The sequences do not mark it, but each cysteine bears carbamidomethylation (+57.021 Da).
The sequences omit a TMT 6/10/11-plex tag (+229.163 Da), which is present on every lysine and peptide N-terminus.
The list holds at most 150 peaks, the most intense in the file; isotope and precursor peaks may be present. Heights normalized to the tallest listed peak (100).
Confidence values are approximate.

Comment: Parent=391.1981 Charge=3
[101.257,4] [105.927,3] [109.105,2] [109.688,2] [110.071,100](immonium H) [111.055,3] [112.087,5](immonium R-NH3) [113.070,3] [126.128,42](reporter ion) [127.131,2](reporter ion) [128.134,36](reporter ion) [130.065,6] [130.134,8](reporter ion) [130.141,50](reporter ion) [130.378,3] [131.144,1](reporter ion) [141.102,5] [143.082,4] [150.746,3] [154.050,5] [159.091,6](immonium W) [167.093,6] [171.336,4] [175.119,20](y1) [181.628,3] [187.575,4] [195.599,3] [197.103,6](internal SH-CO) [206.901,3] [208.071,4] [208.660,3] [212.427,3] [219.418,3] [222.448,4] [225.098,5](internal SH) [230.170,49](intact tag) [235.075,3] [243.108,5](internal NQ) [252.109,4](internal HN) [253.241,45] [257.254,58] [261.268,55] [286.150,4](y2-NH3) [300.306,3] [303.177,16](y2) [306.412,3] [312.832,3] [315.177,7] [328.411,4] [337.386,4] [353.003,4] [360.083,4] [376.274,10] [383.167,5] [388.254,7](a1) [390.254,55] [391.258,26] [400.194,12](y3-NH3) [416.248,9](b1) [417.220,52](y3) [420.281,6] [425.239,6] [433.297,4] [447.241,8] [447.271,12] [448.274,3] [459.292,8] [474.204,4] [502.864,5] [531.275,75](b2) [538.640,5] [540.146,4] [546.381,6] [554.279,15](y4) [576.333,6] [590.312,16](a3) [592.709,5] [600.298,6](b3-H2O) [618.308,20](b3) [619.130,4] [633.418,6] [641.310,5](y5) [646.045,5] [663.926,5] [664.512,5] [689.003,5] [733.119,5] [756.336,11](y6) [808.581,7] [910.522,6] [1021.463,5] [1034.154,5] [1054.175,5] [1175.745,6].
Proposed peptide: WDSHNQR
Probability: 99%
Error: -0.7 ppm
Share of listed intensity explained: 53%
Bonds covered: 6 of 6
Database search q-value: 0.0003
Source protein: VWFA domain-containing protein (MGAL_10B079265, A0A8B6FVB6)
Species: Mytilus galloprovincialis
Neutral mass: 1170.572 Da
Stretches of unproven order: none

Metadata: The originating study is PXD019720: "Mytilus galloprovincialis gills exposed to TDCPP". Organism of origin: Mytilus galloprovincialis. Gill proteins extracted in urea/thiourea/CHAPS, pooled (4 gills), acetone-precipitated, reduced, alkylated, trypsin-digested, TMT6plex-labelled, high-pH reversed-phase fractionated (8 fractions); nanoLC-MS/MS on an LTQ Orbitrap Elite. Sample conditions: run type: fraction series; material: gills; mixed conditions: control, solvent control (acetone) and TDCPP 10 µg/L at 7 and 28 days; extract: high pH reversed-phase peptide fraction; fraction: fraction 4. Digestion: trypsin. The instrument was LTQ Orbitrap Elite.